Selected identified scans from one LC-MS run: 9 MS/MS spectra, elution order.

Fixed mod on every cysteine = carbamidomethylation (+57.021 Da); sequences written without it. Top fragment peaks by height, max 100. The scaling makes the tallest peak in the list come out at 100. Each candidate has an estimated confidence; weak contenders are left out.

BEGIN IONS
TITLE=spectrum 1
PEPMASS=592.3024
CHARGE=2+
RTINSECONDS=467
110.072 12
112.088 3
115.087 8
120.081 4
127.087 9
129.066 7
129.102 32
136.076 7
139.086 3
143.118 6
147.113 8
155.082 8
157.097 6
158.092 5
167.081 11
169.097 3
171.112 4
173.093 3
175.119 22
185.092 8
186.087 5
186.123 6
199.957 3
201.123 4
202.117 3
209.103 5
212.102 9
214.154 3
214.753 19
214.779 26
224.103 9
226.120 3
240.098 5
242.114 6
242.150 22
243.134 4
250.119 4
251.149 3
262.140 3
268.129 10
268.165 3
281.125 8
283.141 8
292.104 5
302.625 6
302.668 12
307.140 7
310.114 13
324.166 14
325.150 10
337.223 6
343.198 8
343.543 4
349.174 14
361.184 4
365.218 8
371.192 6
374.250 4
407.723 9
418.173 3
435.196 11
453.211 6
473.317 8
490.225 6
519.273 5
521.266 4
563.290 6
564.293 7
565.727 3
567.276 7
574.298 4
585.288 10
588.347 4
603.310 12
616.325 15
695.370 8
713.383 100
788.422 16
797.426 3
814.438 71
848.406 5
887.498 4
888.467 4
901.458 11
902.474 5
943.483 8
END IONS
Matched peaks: 147.113 [y1], 262.140 [y2], 349.174 [y3], 519.273 [y5], 616.325 [y6], 713.383 [y7], 814.438 [y8], 407.723 [y8++], 901.458 [y9], 129.066 [b2], 186.087 [b3], 283.141 [b4], 129.102 [y1-H2O], 695.370 [y7-H2O], 453.211 [b6-H2O], 158.092 [a3], 212.102 [int. GGP], 224.103 [int. GPS-H2O], 242.114 [int. GPS], 268.165 [int. PGI], 365.218 [int. PPGI], 567.276 [int. PPGISD]
Proposed sequence: AGGPSTPPGISDK
ID confidence: 99%
Chemical formula: C50H82N14O19 | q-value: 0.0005 | Protein: CP12 domain-containing protein (LOC100830724, I1HEU5) | Position in protein: 49-61 | Taxon: Brachypodium distachyon | Neutral mass: 1182.590 Da

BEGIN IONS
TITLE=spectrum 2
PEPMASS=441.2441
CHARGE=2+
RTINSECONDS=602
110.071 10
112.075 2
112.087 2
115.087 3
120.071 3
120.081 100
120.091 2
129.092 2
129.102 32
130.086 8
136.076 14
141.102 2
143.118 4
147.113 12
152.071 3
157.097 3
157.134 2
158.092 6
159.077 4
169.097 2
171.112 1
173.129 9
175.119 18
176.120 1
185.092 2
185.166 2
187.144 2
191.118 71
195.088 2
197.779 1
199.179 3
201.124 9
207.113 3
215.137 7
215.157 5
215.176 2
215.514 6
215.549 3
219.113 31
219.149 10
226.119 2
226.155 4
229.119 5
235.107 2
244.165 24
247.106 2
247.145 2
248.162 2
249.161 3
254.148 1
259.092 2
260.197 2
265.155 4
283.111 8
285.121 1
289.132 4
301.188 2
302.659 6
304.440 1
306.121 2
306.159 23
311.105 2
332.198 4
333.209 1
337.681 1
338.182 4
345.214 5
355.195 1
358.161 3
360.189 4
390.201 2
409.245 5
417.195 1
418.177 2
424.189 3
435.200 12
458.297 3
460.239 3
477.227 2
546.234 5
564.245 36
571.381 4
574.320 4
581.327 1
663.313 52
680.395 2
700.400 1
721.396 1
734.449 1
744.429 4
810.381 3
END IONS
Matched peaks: 147.113 [y1], 244.165 [y2], 345.214 [y3], 458.297 [y4], 571.381 [y5], 734.449 [y6], 311.105 [b2], 424.189 [b3], 129.102 [y1-H2O], 130.086 [y1-NH3], 226.155 [y2-H2O], 247.106 [b2-CH4SO], 360.189 [b3-CH4SO], 574.320 [b5-CH4SO], 283.111 [a2], 409.245 [precursor-CH4SO++], 136.076 [imm(Y)]
Proposed sequence: M[+15.9949]YILTPK
ID confidence: 90%
Chemical formula: C41H68N8O11S | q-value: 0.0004 | Protein: Alpha-galactosidase (LOC100831756, I1I514) | Position in protein: 405-411 | Taxon: Brachypodium distachyon | Neutral mass: 880.474 Da
Apparently also in the isolation window: AFVEEMR (2+), giving 175.119 [y1], 219.113 [b2], 306.159 [y2], 435.200 [y3], 564.245 [y4], 663.313 [y5], 810.381 [y6]

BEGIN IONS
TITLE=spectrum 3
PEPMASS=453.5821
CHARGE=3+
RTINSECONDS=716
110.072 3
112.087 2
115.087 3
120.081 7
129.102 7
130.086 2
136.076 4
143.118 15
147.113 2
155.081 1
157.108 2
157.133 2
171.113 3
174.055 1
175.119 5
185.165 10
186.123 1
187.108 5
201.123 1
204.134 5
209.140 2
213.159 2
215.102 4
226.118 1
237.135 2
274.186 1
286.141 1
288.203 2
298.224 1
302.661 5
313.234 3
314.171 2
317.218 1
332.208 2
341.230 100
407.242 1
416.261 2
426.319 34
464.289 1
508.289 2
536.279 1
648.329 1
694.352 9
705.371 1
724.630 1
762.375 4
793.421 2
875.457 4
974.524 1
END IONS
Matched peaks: 175.119 [y1], 648.329 [y5], 762.375 [y6], 875.457 [y7], 974.524 [y8], 171.113 [b2], 286.141 [b3], 157.108 [y1-H2O], 143.118 [a2], 112.087 [imm(R-NH3)]
Proposed sequence: GIDVVLNEESKR
ID confidence: 90%
Chemical formula: C57H99N17O21 | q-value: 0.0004 | Neutral mass: 1357.724 Da

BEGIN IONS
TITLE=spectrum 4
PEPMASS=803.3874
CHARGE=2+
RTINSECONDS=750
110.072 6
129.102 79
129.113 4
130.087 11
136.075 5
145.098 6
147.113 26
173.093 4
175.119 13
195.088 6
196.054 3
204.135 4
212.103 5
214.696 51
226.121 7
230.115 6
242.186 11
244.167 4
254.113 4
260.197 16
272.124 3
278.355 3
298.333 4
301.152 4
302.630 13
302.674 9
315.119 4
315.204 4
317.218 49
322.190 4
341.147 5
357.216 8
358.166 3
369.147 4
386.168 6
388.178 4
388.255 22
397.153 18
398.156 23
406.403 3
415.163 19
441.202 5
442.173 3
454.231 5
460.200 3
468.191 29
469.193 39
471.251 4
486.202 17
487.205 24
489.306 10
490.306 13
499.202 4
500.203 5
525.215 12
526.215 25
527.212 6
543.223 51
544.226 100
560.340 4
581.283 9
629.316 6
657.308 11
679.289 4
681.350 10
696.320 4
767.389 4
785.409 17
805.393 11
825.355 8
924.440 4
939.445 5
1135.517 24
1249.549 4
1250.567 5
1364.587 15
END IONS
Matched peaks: 175.119 [y1], 322.190 [y2], 581.283 [y4], 696.320 [y5], 825.355 [y6], 924.440 [y7], 1135.517 [y9], 1249.549 [y10], 1364.587 [y11], 242.186 [b2], 357.216 [b3], 471.251 [b4], 679.289 [y5-NH3], 454.231 [b4-NH3], 129.113 [imm(R)]
Proposed sequence: IKDNPNVEDCVFR
ID confidence: 90%
Chemical formula: C68H108N20O23S | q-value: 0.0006 | Protein: peptidylprolyl isomerase (LOC100824311, I1I6Q4) | Position in protein: 233-245 | Taxon: Brachypodium distachyon | Neutral mass: 1604.760 Da

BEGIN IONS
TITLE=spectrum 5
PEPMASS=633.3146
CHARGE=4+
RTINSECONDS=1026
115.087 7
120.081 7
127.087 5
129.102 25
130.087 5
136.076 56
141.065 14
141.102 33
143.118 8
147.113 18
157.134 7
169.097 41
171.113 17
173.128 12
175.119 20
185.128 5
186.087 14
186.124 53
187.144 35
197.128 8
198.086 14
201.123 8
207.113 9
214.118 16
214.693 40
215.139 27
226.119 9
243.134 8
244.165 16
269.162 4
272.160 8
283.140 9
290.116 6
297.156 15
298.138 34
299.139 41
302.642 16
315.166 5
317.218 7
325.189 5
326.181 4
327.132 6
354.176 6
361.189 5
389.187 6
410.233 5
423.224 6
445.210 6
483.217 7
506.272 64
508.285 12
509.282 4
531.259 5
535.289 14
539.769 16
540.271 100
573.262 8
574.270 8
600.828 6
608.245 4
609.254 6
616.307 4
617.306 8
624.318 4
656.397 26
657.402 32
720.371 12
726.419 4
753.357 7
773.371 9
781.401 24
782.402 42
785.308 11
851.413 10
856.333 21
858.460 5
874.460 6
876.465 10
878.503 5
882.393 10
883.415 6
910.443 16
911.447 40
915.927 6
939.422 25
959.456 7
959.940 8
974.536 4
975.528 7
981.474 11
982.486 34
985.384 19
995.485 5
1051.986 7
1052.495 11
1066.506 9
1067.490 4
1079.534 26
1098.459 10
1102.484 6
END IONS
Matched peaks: 175.119 [y1], 423.224 [y7++], 773.371 [y13++], 851.413 [y15++], 915.927 [y16++], 959.456 [y17++], 1051.986 [y19++], 214.118 [b2], 315.166 [b3], 297.156 [b3-H2O], 298.138 [b3-NH3], 410.233 [b4-H2O], 186.124 [a2], 120.081 [imm(F)], 1052.495 [y19++ isotope]
Proposed sequence: NVTIANSEGVQEADRTSEGFHIR
ID confidence: 90%
Chemical formula: C105H168N34O39 | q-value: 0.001 | Protein: Glucose-1-phosphate adenylyltransferase (LOC100839765, I1GNL6) | Position in protein: 464-486 | Taxon: Brachypodium distachyon | Neutral mass: 2529.229 Da

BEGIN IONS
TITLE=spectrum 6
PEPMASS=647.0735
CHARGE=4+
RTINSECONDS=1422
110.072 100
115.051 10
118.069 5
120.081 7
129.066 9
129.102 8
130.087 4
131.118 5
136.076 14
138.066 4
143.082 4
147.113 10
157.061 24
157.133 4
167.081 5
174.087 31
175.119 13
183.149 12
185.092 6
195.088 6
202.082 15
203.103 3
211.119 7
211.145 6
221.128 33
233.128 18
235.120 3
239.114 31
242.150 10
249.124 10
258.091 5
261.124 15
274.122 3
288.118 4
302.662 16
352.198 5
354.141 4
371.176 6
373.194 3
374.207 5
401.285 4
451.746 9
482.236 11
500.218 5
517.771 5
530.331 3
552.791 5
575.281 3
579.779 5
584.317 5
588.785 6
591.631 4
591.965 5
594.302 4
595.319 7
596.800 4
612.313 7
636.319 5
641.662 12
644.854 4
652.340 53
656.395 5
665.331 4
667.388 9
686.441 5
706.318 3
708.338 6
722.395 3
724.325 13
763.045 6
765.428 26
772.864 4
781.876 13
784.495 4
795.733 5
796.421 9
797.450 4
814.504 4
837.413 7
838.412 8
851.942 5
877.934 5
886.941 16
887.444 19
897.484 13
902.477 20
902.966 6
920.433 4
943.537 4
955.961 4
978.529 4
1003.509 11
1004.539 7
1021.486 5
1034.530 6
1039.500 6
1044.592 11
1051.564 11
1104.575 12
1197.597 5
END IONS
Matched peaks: 175.119 [y1], 401.285 [y3], 530.331 [y4], 667.388 [y5], 796.421 [y6], 897.484 [y7], 1034.530 [y8], 517.771 [y8++], 1197.597 [y9], 708.338 [y11++], 781.876 [y12++], 838.412 [y13++], 886.941 [y14++], 591.631 [y14+++], 763.045 [y18+++], 596.800 [y19++++], 202.082 [b2], 575.281 [b5], 772.864 [y12-H2O++], 877.934 [y14-H2O++], 174.087 [a2], 352.198 [int. LTH], 374.207 [int. PYL], 612.313 [int. PYLTH], 110.072 [imm(H)], 120.081 [imm(F)], 136.076 [imm(Y)], 591.965 [y14+++ isotope], 887.444 [y14++ isotope]
Proposed sequence: NSPYLTHPIFSMYHTEHELLR
ID confidence: 99%
Chemical formula: C118H173N31O33S | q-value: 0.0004 | Protein: Glycine cleavage system P protein (LOC100845191, I1HQW3) | Position in protein: 528-548 | Taxon: Brachypodium distachyon | Neutral mass: 2584.265 Da
Apparently also in the isolation window: TFTEQAEILLK (2+), giving 147.113 [y1], 249.124 [b2], 686.441 [y6], 814.504 [y7], 920.433 [b8], 1044.592 [y9]

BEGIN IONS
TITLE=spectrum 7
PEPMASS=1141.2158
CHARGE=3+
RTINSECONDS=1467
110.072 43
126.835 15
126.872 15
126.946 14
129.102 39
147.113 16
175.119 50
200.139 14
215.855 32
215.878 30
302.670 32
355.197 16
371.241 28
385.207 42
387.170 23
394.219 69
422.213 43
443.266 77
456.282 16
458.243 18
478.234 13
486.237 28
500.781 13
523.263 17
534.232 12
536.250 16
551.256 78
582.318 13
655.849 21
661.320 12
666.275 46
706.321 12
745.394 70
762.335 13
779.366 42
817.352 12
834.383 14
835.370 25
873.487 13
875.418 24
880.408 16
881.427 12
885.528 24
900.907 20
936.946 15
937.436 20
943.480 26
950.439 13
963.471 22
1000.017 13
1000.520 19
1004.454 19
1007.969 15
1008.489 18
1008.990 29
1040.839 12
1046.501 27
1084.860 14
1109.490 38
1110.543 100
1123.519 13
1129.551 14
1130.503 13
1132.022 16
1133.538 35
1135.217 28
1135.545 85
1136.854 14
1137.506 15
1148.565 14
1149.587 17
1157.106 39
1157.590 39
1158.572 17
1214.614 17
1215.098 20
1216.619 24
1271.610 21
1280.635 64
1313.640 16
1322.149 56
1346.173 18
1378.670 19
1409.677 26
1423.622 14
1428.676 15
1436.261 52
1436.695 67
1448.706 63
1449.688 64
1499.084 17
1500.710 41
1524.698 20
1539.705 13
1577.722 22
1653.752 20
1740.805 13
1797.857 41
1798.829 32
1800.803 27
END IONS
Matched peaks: 175.119 [y1], 371.241 [y3], 885.528 [y7], 443.266 [y7++], 500.781 [y8++], 582.318 [y9++], 655.849 [y10++], 943.480 [y15++], 1000.017 [y16++], 1157.106 [y18++], 1214.614 [y19++], 1271.610 [y20++], 1322.149 [y21++], 1378.670 [y22++], 1500.710 [y24++], 1046.501 [y25+++], 422.213 [b4], 551.256 [b5], 666.275 [b6], 779.366 [b7], 880.408 [b8], 1109.490 [b10], 1423.622 [b12], 1148.565 [y18-NH3++], 1313.640 [y21-NH3++], 534.232 [b5-NH3], 762.335 [b7-NH3], 817.352 [b14-NH3++], 394.219 [a4], 523.263 [a5], 1135.217 [precursor-H2O+++], 1135.545 [precursor-NH3+++], 110.072 [imm(H)], 1000.520 [y16++ isotope]
Proposed sequence: LGNHEDLTNDQWLNTNFVFYDETKRPVR
ID confidence: 90%
Chemical formula: C152H225N43O48 | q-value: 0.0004 | Protein: Tyrosinase copper-binding domain-containing protein (LOC100822036, I1I0Y3) | Position in protein: 373-400 | Taxon: Brachypodium distachyon | Neutral mass: 3420.626 Da

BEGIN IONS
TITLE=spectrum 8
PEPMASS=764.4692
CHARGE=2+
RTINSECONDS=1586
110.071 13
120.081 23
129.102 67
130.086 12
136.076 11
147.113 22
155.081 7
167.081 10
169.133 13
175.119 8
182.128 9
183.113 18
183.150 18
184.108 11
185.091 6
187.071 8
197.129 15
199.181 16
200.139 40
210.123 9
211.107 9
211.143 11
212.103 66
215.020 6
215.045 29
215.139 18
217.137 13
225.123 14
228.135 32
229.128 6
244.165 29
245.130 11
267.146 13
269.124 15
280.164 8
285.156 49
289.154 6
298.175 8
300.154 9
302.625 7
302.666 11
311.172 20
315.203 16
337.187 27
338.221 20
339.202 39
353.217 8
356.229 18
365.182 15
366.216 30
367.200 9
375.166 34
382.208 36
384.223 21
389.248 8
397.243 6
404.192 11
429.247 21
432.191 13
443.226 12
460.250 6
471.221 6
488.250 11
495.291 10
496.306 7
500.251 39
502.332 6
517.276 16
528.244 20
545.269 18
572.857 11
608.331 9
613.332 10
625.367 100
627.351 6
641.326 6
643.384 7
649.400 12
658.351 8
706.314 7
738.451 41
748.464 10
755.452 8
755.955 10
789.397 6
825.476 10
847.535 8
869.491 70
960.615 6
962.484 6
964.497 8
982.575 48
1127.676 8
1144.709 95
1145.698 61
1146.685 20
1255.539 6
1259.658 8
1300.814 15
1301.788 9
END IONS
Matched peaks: 147.113 [y1], 389.248 [y3], 502.332 [y4], 649.400 [y5], 748.464 [y6], 847.535 [y7], 960.615 [y8], 1144.709 [y10], 572.857 [y10++], 1300.814 [y12], 228.135 [b2], 285.156 [b3], 384.223 [b4], 129.102 [y1-H2O], 130.086 [y1-NH3], 1127.676 [y10-NH3], 210.123 [b2-H2O], 211.107 [b2-NH3], 267.146 [b3-H2O], 366.216 [b4-H2O], 367.200 [b4-NH3], 200.139 [a2], 356.229 [a4], 755.452 [precursor-H2O++], 755.955 [precursor-NH3++], 280.164 [int. PSI-H2O], 298.175 [int. PSI], 353.217 [int. VGVP], 397.243 [int. VPSI], 120.081 [imm(F)]
Proposed sequence: QVGVPSIVVFLNKK
ID confidence: 99%
Chemical formula: C72H122N18O18 | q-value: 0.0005 | Protein: Elongation factor Tu (LOC100830133, I1IB68) | Position in protein: 187-200 | Taxon: Brachypodium distachyon | Neutral mass: 1526.924 Da
Apparently also in the isolation window: LGPNYLMLPVNAPK (2+), giving 244.165 [y2], 315.203 [y3], 382.208 [b4], 429.247 [y4], 545.269 [b5], 625.367 [y6], 658.351 [b6], 738.451 [y7], 789.397 [b7], 869.491 [y8], 982.575 [y9]

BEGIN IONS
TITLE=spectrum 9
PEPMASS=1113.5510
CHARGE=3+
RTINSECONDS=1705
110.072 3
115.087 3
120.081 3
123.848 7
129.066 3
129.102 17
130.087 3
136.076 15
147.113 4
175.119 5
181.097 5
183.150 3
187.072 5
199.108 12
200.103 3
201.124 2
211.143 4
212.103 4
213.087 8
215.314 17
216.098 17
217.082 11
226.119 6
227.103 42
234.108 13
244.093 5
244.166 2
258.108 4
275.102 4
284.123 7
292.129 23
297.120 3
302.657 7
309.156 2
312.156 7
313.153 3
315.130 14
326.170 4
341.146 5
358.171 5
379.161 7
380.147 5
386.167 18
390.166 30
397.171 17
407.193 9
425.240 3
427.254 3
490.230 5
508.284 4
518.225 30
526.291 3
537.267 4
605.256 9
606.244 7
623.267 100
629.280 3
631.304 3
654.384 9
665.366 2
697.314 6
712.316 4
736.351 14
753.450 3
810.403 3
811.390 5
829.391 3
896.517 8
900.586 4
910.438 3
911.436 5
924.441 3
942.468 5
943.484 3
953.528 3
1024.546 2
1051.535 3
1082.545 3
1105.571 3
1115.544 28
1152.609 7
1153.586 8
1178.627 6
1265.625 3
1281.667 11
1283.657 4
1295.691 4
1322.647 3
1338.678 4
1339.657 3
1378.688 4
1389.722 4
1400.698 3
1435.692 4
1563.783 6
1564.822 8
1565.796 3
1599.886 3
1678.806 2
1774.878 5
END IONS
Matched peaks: 234.108 [y2], 397.171 [y3], 623.267 [y5], 736.351 [y6], 187.072 [b2], 258.108 [b3], 315.130 [b4], 386.167 [b5], 697.314 [b8], 810.403 [b9], 911.436 [b10], 1152.609 [b12], 1281.667 [b13], 1338.678 [b14], 1563.783 [b16], 1774.878 [b18], 216.098 [y2-H2O], 217.082 [y2-NH3], 379.161 [y3-H2O], 380.147 [y3-NH3], 605.256 [y5-H2O], 606.244 [y5-NH3], 297.120 [b4-H2O], 358.171 [a5], 200.103 [int. AAG], 226.119 [int. GAP], 284.123 [int. APD], 309.156 [int. PNP], 312.156 [int. PDV], 326.170 [int. PID], 341.146 [int. GAPD], 390.166 [int. PEY], 425.240 [int. PDVL], 518.225 [int. PEYQ], 537.267 [int. PNPID], 629.280 [int. PIDTSD], 654.384 [int. PDVLTK], 136.076 [imm(Y)]
Proposed sequence: DAAGAPDVLTKLEGPQPNPIDTSDTVIPEYQS
ID confidence: 99%
Chemical formula: C145H228N36O54 | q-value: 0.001 | Protein: Plastid lipid-associated protein/fibrillin conserved domain-containing protein (LOC100832297, I1J335) | Position in protein: 267-298 | Taxon: Brachypodium distachyon | Neutral mass: 3337.631 Da

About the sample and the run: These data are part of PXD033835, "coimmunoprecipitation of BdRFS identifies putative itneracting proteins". Taxon: Brachypodium distachyon. Conditions of this sample: material: leaf; health: healthy; extract: co-immunoprecipitation eluate, in-gel trypsin digest. The protease used was trypsin. Precursors were fragmented using HCD; instrument: Q Exactive HF.